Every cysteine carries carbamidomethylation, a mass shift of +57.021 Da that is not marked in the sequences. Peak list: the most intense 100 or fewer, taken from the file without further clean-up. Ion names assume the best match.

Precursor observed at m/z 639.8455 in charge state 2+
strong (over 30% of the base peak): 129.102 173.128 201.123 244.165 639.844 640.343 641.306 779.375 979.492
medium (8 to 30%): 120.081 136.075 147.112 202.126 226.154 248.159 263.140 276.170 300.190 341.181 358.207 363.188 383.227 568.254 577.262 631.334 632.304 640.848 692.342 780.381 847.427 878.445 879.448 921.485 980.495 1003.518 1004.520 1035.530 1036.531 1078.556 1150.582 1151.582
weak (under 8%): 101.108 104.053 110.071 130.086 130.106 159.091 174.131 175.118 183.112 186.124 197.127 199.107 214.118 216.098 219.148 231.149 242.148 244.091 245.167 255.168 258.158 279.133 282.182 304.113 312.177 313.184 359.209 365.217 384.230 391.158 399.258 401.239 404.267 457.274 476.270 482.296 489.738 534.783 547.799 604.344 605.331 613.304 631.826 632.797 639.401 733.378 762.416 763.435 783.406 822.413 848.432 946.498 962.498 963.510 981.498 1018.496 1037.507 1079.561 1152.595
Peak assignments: {"129.10": "y1-H2O+", "244.17": "y2+", "639.84": "prec++", "640.34": "prec++ isotope", "1003.52": "y9+", "358.21": "y3+", "120.08": "imm F", "147.11": "y1+", "1150.58": "y10+", "640.85": "prec++ 2nd isotope", "1151.58": "y10+ isotope", "226.15": "y2-H2O+", "1004.52": "y9+ isotope", "1035.53": "b9+", "847.43": "y7+", "631.33": "prec-NH3++", "276.17": "b2+", "341.18": "y3-NH3+", "921.49": "b8+", "1036.53": "b9+ isotope", "101.11": "a1+", "245.17": "y2+ isotope", "130.11": "y1-H2O+ isotope", "848.43": "y7+ isotope", "604.34": "y5+", "822.41": "b7+", "258.16": "b2-H2O+", "391.16": "int NEF", "130.09": "y1-NH3+", "457.27": "y4+", "1018.50": "b9-NH3+", "733.38": "y6+", "1152.60": "y10+ 2nd isotope", "359.21": "y3+ isotope", "946.50": "y8+"}
Ranked matches: {"KFGVNEFVNPK": "very high"}
Modified residues: none
Molecular formula: C60H91N15O16
Calculated monoisotopic mass: 1277.6768 Da
Mass error: -0.3 ppm
Intensity explained: 43%

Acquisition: Origin (species): Arabidopsis thaliana. Conditions of this sample: material: anthers; time: flower stage 12-15; genotype: QQS overexpression (35S:QQS-Flag); extract: anti-FLAG immunoprecipitation. The proteins were cleaved with trypsin. Fragmentation was carried out by HCD, with LTQ as the instrument.